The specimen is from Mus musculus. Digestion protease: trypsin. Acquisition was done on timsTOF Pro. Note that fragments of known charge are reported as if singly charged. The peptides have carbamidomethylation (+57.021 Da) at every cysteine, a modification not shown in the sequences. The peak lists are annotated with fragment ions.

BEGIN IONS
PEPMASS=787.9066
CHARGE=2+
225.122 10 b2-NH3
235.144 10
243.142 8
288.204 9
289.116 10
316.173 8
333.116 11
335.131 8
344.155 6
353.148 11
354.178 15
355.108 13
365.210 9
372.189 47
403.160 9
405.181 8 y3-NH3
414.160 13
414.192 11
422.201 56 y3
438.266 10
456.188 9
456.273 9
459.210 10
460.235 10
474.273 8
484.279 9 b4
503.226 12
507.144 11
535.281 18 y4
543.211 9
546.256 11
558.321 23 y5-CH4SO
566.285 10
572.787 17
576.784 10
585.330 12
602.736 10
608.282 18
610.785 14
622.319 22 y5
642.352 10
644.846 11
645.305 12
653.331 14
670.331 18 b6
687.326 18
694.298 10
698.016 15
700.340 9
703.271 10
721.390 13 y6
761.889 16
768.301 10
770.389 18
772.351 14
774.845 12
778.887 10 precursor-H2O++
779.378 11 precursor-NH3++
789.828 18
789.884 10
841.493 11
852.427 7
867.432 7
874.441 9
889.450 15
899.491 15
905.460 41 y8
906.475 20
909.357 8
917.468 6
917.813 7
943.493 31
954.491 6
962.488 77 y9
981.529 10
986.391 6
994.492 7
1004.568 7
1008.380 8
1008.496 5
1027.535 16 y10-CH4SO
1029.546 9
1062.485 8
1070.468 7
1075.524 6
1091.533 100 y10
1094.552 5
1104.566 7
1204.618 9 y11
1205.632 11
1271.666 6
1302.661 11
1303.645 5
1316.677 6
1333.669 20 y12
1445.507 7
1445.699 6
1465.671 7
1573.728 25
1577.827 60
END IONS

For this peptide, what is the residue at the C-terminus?
Residue: lysine (K).

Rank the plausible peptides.
LQELEGPSVSIM(ox)QK
ID confidence: 99%

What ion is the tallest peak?
The ion observed at m/z 1091.533 is y10. It represents the last 10 residues (EGPSVSIMQK), charge 1+.

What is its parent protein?
Collagen alpha-1(XIV) chain (Col14a1, Q80X19), residues 992 to 1005.

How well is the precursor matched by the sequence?
Error in ppm: -2.2 (calculated m/z 787.9084).

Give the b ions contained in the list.
b4 and b6.